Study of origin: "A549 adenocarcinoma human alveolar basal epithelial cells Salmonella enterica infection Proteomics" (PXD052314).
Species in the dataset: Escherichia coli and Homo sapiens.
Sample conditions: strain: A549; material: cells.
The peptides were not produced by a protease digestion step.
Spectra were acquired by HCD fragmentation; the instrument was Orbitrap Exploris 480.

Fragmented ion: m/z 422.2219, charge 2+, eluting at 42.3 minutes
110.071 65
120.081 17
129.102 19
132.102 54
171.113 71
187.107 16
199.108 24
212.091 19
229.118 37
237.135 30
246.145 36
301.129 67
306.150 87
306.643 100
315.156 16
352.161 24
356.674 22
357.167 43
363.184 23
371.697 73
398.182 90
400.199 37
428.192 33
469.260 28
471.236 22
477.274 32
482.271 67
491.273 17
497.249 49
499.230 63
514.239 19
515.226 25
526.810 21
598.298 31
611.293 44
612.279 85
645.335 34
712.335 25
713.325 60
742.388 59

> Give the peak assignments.
- y1, 132.102
- y2, 246.145
- y4, 482.271
- y5, 645.335
- y6, 742.388
- y6^2, 371.697
- b2, 199.108
- b4, 499.230
- b5, 598.298
- b6, 712.335
- b6^2, 356.674
- y2-17, 229.118
- y6-17^2, 363.184
- a2, 171.113
- a4, 471.236
- HV internal, 237.135
- YH internal, 301.129
- PYH internal, 398.182
- YHV internal, 400.199
- PYHV internal, 497.249
- YHVN internal, 514.239
- PYHVN internal, 611.293
- Imm-H, 110.071

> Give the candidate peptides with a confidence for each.
TPYHVNL
How sure: highly likely, 90%

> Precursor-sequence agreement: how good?
Calculation gives m/z 422.2216, hence an error of +0.7 ppm.

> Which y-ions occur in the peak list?
y1, y2, y4, y5 and y6.